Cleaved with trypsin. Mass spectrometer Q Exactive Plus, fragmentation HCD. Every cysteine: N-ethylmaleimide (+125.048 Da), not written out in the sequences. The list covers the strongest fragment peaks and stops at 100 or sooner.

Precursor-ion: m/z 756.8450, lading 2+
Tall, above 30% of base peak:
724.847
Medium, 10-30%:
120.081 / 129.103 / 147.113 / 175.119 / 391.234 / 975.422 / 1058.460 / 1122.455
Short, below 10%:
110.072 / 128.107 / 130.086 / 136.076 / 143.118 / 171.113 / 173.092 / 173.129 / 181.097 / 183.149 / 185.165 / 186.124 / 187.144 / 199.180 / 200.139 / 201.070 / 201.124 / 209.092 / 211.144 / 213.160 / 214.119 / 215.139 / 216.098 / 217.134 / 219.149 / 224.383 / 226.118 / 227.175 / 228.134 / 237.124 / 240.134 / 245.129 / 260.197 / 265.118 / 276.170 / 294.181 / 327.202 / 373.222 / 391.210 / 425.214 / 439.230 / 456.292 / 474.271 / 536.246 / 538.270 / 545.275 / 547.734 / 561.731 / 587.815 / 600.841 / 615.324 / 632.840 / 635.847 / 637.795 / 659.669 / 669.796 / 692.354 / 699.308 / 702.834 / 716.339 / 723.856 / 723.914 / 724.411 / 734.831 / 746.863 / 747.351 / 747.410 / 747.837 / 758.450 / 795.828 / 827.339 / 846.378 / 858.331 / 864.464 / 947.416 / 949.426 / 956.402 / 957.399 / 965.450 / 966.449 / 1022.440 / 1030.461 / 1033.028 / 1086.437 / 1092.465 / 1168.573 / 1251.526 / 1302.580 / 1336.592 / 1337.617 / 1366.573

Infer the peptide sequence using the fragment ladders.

Precursor neutral mass is 1511.675 Da (m/z 756.8450, charge state 2+).

y ions in order from the C-terminus, measured from water plus a proton (19.018):
y1 147.113: +128.095 = K
y2 294.181: +147.068 = F
y3 391.234: +97.053 = P
y4 538.270: +147.036 = M(+15.99)
y 1092.465: +554.195 = a gap, not read here
MH+ - last y ion: 420.22 = a gap, not read here

The b ladder begins at 1.007 (a proton) and is read from the N-terminus:
b2 265.118: +264.111 = possibly T + Y (order not shown)
b4 536.246: +271.128 = possibly D + R (order not shown)
b5 699.308: +163.062 = Y
b6 846.378: +147.070 = F
b7 975.422: +129.044 = E
b8 1122.455: +147.033 = M(+15.99)
b10 1366.573: +244.118 = possibly F + P, or L/I + M (order not shown)
Subtract the last b ion from the whole peptide (MH+, less water): 128.10 = K

Across the two ladders, b 265.118 to the complement of y 1092.465: 156.11 = R
Across the two ladders, b 536.246 to the complement of y 1092.465: 115.02 = D

Partial sequence: [264.111]RDYFEM[+15.9949]PFK.

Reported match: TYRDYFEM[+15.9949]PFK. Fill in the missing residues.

264.111: TY, 264.111 by calculation
The peptide's calculated mass is 1511.676 Da.

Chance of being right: 0.99
Annotation:
120.081	immonium F
129.103	y(1)-H2O+
130.086	y(1)-NH3+
136.076	immonium Y
147.113	y(1)+
237.124	a(2)+
265.118	b(2)+
276.170	y(2)-H2O+
294.181	y(2)+
373.222	y(3)-H2O+
391.234	y(3)+
474.271	y(4)-CH4SO+
536.246	b(4)+
538.270	y(4)+
561.731	b(8)++
699.308	b(5)+
724.847	p-CH4SO++
747.837	p-H2O++
846.378	b(6)+
975.422	b(7)+
1058.460	b(8)-CH4SO+
1092.465	y(8)+
1122.455	b(8)+
1302.580	b(10)-CH4SO+
1366.573	b(10)+